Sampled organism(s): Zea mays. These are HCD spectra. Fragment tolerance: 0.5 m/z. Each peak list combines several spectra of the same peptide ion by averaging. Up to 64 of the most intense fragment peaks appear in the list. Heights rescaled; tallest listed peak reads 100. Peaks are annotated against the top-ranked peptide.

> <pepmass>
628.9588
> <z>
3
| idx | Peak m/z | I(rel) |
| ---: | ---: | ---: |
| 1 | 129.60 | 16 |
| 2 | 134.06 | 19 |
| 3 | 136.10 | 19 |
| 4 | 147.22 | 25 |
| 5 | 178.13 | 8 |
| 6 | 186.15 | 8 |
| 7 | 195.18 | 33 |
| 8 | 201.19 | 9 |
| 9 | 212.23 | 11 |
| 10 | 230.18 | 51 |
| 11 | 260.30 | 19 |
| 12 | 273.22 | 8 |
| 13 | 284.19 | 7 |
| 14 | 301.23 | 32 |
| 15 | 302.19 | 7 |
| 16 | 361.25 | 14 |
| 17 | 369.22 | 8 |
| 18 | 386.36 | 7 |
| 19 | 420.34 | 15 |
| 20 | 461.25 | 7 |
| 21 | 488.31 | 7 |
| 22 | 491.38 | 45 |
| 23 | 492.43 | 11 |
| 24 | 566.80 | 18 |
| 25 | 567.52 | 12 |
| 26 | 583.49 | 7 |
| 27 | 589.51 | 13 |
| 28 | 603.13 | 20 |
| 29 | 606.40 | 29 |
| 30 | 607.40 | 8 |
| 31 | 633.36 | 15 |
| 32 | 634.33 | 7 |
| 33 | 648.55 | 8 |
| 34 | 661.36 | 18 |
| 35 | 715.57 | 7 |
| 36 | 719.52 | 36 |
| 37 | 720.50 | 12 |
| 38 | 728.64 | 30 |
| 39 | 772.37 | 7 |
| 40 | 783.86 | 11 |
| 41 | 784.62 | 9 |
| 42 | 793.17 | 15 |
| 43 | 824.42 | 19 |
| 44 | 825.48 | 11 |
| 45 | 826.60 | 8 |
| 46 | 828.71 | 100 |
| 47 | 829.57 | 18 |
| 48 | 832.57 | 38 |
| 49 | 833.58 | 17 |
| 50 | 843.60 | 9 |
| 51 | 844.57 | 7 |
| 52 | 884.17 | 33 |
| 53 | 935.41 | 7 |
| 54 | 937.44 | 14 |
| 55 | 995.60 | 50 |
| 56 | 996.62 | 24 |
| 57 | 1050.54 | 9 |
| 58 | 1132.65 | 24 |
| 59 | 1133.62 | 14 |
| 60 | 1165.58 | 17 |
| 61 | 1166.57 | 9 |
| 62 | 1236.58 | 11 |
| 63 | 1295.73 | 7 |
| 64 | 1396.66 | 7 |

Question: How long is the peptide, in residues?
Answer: Residues: 15.

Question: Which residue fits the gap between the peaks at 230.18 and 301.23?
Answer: Observed difference: 71.05. Matching residue: alanine (A). Residue mass: 71.04.

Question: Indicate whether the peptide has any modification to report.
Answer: Yes: carbamidomethylation on C5 and carbamidomethylation on C13.

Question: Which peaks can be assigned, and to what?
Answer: 147.22: y_1, 260.30: y_2, 420.34: y_3, 491.38: y_4, 606.40: y_5, 719.52: y_6, 832.57: y_7, 995.60: y_8, 1132.65: y_9, 566.80: y_9++, 1295.73: y_10, 648.55: y_10++, 728.64: y_11++, 793.17: y_12++, 828.71: y_13++, 230.18: b_2, 301.23: b_3, 212.23: b_2-H2O, 284.19: b_3-NH3, 273.22: a_3, 136.10: imm(Y), 492.43: y_4 M+1, 607.40: y_5 M+1, 720.50: y_6 M+1, 833.58: y_7 M+1, 996.62: y_8 M+1, 1133.62: y_9 M+1

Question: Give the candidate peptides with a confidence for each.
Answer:
- TQAEC[Carbamidomethyl]YHYLLDAC[Carbamidomethyl]IK (prob. 0.99)

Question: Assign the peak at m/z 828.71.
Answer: Peak m/z 828.71 -> y_13++: the last 13 residues (AECYHYLLDACIK), charge 2+.

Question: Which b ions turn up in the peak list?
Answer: b2 and b3.